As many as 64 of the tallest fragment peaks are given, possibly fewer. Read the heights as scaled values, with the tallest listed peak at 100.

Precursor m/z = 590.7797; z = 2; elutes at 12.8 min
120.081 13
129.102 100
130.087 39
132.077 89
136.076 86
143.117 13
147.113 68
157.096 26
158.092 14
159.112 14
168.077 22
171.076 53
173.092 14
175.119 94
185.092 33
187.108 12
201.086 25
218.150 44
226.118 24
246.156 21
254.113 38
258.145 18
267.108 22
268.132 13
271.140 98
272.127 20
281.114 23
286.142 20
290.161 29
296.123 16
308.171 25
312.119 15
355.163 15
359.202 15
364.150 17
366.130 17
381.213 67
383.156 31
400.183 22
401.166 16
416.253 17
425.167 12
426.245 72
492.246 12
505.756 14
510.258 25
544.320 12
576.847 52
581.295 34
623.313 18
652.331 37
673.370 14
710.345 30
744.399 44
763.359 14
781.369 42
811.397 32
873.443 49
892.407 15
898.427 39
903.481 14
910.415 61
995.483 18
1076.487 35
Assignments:
y1-H2O	129.102
y1-NH3	130.087
Y immonium	136.076
y1	147.113
y2	218.150
b2-NH3	254.113
b2	271.140
internal AEY	364.150
y3	381.213
b3-NH3	383.156
b3	400.183
internal EEAA	401.166
y4-H2O	492.246
y4	510.258
y5	581.295
y6	652.331
y7-H2O	763.359
y7	781.369
y8-H2O	892.407
y8	910.415
Possible identities:
1. NK[+27.9949]EEAAEYAK | 0.90
Modifications: formylation on K2 | Elemental formula: C50H77N13O20 | Theoretical neutral mass: 1179.5408 Da | Matched intensity: 42% | Backbone bonds with an ion: 8 of 9 | Protein: Small ribosomal subunit protein eS6 (Rps6, P62754) | Organism: Mus musculus | Neutral mass: 1179.545 Da | Order not shown by the fragments: N1-K2

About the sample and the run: The sample originates from Mus musculus. The sample: strain: E14 embryonic stem cells; material: cells; treatment: bait: 3HA-Ssrp1; extract: anti-HA immunoprecipitation. Protease used: trypsin. For these measurements the instrument was Q Exactive and fragmentation was done by HCD.